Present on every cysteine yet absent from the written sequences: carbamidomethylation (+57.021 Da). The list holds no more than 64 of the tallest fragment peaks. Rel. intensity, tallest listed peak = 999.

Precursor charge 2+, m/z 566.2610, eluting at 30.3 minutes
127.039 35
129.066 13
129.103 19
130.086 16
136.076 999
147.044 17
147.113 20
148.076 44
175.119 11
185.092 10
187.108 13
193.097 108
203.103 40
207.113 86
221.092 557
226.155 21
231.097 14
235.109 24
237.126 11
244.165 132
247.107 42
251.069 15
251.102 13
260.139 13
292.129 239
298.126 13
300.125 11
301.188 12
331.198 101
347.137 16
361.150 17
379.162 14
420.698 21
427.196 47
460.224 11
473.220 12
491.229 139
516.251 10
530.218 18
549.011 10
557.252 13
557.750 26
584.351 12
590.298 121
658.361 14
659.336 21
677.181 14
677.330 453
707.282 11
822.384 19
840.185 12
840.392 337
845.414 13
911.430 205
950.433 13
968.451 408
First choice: YGAYSVCSPK
P(correct): 99%
Chemical formula: C50H74N12O16S
Calculated monoisotopic mass: 1130.5066 Da
Precursor error: +0.7 ppm
Share of listed intensity explained: 90%
Backbone bonds with an ion: 9 of 9
Species: Aspergillus oryzae
Order not fixed by the main ion series: none
Peak annotations:
127.039 35 n/a
129.066 13 internal GA
129.103 19 y1-H2O
130.086 16 y1-NH3
136.076 999 imm(Y)
147.044 17 n/a
147.113 20 y1
148.076 44 n/a
175.119 11 n/a
185.092 10 internal SP
187.108 13 internal SV
193.097 108 a2
203.103 40 n/a
207.113 86 internal AY-CO
221.092 557 b2
226.155 21 y2-H2O
231.097 14 n/a
235.109 24 internal AY
237.126 11 n/a
244.165 132 y2
247.107 42 n/a
251.069 15 n/a
251.102 13 internal YS
260.139 13 n/a
292.129 239 b3
298.126 13 n/a
300.125 11 n/a
301.188 12 n/a
331.198 101 y3
347.137 16 internal SVC
361.150 17 n/a
379.162 14 internal GAYS
420.698 21 y7^2
427.196 47 n/a
460.224 11 n/a
473.220 12 y4-H2O
491.229 139 y4
516.251 10 n/a
530.218 18 n/a
549.011 10 n/a
557.252 13 parent-H2O^2
557.750 26 parent-NH3^2
584.351 12 n/a
590.298 121 y5
658.361 14 n/a
659.336 21 n/a
677.181 14 n/a
677.330 453 y6
707.282 11 n/a
822.384 19 y7-H2O
840.185 12 n/a
840.392 337 y7
845.414 13 n/a
911.430 205 y8
950.433 13 y9-H2O
968.451 408 y9

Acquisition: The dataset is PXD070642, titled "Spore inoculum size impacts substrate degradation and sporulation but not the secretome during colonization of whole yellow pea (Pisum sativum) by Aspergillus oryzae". Species listed for the study: Lathyrus oleraceus and Aspergillus oryzae RIB40. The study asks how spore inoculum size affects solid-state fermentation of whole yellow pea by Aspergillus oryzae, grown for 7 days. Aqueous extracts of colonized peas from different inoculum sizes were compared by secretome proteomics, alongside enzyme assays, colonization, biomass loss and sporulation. Sample conditions: material: aqueous extract of colonized pea; time: 7 days; medium: whole yellow pea (solid-state fermentation). The proteins were cleaved with trypsin. Acquisition instrument: Orbitrap Exploris 480.